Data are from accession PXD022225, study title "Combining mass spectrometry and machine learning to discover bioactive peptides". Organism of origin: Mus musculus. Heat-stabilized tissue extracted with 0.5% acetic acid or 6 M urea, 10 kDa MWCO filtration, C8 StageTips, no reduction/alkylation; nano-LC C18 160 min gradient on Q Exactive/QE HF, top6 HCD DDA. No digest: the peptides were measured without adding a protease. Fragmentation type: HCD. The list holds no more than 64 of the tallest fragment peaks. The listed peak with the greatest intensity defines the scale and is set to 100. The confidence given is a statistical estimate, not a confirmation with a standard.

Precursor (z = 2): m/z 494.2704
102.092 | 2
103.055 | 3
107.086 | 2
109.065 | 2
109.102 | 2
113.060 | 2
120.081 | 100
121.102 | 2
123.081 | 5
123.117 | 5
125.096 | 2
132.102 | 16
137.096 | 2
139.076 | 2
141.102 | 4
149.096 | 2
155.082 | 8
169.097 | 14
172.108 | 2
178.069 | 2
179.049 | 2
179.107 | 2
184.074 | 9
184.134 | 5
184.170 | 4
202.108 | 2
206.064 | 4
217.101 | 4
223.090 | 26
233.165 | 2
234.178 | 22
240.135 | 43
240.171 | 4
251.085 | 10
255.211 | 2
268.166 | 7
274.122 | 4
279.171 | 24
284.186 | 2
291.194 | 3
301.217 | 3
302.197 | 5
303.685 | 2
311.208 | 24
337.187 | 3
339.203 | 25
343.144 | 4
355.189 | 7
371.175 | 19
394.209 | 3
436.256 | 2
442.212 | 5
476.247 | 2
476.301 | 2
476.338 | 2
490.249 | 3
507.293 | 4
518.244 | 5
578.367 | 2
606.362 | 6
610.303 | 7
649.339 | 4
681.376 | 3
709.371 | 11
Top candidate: PAAVPGICFL
Estimated probability: 99%
Modified residues: none | Chemical formula: C47H74N10O11S | Monoisotopic mass: 986.5259 Da | Mass error: +0.3 ppm | Bond coverage: 7 of 9 | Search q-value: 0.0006 | Protein: Fructose-bisphosphate aldolase B (Aldob, Q91Y97) | Position in protein: 262-271 | Organism: Mus musculus | Residues the ladder does not order: P1-A2, G6-I7
Marked peaks: 120.08 is immonium F | 240.14 is b3 | 223.09 is int CF-CO | 339.20 is b4 | 311.21 is a4 | 279.17 is y2 | 371.18 is int PGIC | 132.10 is y1 | 169.10 is b2 | 709.37 is b8 | 251.09 is int CF | 155.08 is int PG | 268.17 is int AVP | 606.36 is b7 | 518.24 is int PGICF | 649.34 is y6 | 217.10 is int IC | 141.10 is a2 | 274.12 is int GIC | 681.38 is a8 | 578.37 is a7 | 436.26 is b5